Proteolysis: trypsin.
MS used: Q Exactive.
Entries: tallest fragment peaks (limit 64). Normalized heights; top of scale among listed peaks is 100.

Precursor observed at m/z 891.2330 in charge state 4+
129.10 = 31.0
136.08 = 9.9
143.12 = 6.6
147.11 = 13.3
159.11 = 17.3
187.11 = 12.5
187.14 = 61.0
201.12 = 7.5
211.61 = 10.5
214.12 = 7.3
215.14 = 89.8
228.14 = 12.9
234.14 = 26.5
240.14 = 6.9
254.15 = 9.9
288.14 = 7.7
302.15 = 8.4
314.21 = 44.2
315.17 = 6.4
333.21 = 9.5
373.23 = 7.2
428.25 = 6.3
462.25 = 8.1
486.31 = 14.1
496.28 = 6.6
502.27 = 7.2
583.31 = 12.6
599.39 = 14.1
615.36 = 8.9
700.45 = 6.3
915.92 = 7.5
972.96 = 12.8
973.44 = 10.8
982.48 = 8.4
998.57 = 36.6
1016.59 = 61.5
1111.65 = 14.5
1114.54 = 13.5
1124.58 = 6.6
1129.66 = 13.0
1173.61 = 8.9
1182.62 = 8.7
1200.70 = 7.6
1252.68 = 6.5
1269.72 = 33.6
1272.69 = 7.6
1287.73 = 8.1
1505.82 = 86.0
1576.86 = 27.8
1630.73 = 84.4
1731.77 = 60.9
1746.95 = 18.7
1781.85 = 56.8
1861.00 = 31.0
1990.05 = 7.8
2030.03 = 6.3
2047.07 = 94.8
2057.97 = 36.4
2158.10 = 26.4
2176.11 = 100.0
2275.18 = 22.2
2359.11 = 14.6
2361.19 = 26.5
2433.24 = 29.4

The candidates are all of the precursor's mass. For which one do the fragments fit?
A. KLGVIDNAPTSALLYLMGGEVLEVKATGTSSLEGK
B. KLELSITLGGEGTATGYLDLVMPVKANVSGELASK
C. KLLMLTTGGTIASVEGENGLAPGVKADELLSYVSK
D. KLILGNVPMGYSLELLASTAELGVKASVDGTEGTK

KLLMLTTGGTIASVEGENGLAPGVKADELLSYVSK, candidate C. Count of matched b and y ions: 1 for A, 3 for B, 23 for C and 3 for D.

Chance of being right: 98%
Ions assigned: y1 at 147.11 | y2 at 234.14 | y3 at 333.21 | y4 at 496.28 | y5 at 583.31 | y10 at 1124.58 | y11 at 1252.68 | y14 at 1505.82 | y15 at 1576.86 | y17 at 1746.95 | y18 at 1861.00 | y19 at 1990.05 | y20 at 2047.07 | y21 at 2176.11 | y22 at 2275.18 | y24 at 2433.24 | b4 at 486.31 | b5 at 599.39 | b6 at 700.45 | b10 at 1016.59 | b11 at 1129.66 | b12 at 1200.70 | b13 at 1287.73 | y1-18 at 129.10 | y20-17 at 2030.03 | y21-18 at 2158.10 | b10-18 at 998.57 | b11-18 at 1111.65 | b13-18 at 1269.72 | int(SV-28) at 159.11 | int(SV) at 187.11 | int(LT-28) at 187.14 | int(LS) at 201.12 | int(LT) at 215.14 | int(PGV) at 254.15 | int(LLS) at 314.21 | int(KAD) at 315.17 | imm Y at 136.08